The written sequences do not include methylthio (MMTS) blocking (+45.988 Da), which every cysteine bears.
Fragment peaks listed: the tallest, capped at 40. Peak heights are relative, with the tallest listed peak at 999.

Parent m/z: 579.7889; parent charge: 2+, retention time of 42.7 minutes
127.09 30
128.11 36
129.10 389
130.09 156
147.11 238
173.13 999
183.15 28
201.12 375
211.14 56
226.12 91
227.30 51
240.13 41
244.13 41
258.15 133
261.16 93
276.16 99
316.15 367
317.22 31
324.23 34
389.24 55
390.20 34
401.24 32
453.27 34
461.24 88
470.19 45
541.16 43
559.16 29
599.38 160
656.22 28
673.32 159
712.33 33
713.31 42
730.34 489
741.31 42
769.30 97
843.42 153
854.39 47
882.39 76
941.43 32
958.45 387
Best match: TVDIGPDAENK
Assignment confidence: fairly confident
Runners-up: nothing close
Modifications: none; Chemical formula: C48H79N13O20; Calculated mass: 1157.5564 Da; Bond coverage: 8 of 10; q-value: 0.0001; Measured neutral mass: 1157.563 Da
Peak annotations:
y1	147.11
y2	261.16
y3	390.20
y4	461.24
y6	673.32
y7	730.34
y8	843.42
y9	958.45
b2	201.12
b3	316.15
y1-18	129.10
y1-17	130.09
y2-17	244.13
y7-18	712.33
y7-17	713.31
y9-17	941.43
a2	173.13

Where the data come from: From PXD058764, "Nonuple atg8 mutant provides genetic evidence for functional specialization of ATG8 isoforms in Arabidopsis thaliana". Sample species: Arabidopsis thaliana. Sample conditions: strain: Col-0; material: seedlings, 7-day-old; extract: streptavidin pull-down of biotinylated proteins, on-bead trypsin digest. The proteins were cleaved with trypsin. MS/MS on Orbitrap Exploris 480, fragmentation by HCD.